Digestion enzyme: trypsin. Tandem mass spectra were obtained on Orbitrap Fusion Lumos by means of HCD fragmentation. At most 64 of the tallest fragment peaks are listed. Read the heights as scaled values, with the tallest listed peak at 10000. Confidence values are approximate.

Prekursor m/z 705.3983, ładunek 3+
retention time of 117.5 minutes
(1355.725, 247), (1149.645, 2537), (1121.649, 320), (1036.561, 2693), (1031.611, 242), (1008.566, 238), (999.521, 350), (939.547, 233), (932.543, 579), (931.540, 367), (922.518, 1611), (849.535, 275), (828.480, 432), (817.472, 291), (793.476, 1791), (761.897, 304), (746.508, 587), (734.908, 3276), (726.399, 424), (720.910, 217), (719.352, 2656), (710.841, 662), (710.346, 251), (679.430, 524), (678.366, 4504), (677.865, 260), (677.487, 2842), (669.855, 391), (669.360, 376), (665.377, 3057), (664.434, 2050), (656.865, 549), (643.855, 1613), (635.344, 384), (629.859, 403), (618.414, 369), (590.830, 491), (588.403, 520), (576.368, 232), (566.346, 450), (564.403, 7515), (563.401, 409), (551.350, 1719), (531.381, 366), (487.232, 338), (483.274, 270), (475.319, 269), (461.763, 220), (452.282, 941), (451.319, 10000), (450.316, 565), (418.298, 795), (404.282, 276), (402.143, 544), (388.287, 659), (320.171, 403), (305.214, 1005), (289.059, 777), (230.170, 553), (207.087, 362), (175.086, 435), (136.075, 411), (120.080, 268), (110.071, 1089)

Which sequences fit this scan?
* (tmtpro)-FVIEENLHC(triox)IIK(tmtpro) | highly likely, 90%

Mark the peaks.
imm(H) 110.071, imm(F) 120.080, int HC(triox) 289.059, intact tag 305.214, int LHC(triox) 402.143, y1 451.319, b1 452.282, y5(2+) 483.274, b2 551.350, y2 564.403, b8-NH3(2+) 635.344, b8(2+) 643.855, b3 664.434, y3 677.487, b9-H2O(2+) 710.346, b9-NH3(2+) 710.841, b9(2+) 719.352, b4 793.476, y4 828.480, b5 922.518, a6 1008.566, b6 1036.561, a7 1121.649, b7 1149.645

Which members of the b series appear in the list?
b1, b2, b3, b4, b5, b6, b7, b8 and b9.

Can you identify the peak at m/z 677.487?
The peak at m/z 677.487 belongs to y3, i.e. the last 3 residues (IIK), charge 1+.

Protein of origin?
Nuclear cap-binding protein subunit 1 (NCBP1, Q09161), residues 312 to 323.